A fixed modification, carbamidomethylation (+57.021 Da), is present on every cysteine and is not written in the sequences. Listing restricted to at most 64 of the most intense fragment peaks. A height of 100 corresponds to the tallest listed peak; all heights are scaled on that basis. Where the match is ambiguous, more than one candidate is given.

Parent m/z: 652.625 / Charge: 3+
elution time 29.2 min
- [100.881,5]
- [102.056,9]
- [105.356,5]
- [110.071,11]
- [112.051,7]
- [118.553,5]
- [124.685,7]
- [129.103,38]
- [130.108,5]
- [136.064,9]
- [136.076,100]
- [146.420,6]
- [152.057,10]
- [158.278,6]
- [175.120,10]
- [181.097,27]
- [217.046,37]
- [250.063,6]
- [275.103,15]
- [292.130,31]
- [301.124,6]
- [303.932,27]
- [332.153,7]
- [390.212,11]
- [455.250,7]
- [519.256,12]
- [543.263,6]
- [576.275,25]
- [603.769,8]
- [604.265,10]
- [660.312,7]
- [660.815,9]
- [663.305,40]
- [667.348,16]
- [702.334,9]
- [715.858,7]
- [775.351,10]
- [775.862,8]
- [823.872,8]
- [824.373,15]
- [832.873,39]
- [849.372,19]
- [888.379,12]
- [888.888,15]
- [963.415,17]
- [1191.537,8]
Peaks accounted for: 102.056 immonium E | 136.076 immonium Y | 175.120 y1 | 275.103 b2-NH3 | 292.130 b2 | 332.153 y6^2 | 390.212 y3 | 519.256 y4 | 576.275 y5 | 660.312 y12^2 | 660.815 y12^2 13C | 663.305 y6 | 775.351 y14^2 | 823.872 y15-H2O^2 | 824.373 y15-NH3^2 | 832.873 y15^2 | 849.372 y8 | 888.379 y16-NH3^2 | 888.888 y16-NH3^2 13C | 963.415 y9 | 1191.537 y11
Ranking:
1. YQDTEKEVNGESGESQR, 99%
Mods: none
Theoretical neutral mass: 1954.8504 Da
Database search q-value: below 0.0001
Protein: Cell death regulator Aven (Aven, Q9D9K3)
Protein's organism: Mus musculus
Measured neutral mass: 1954.853 Da
Order taken from the database: Y1-Q2, T4-E5, E7-V8, G10-E11, S15-Q16

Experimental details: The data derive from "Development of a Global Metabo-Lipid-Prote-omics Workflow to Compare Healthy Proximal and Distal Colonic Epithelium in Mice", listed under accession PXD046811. Taxon: Mus musculus. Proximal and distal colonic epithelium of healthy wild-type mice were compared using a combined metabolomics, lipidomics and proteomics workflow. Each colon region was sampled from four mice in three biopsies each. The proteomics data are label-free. Digestion enzyme: trypsin. MS2 spectra: HCD, acquired on Q Exactive HF-X.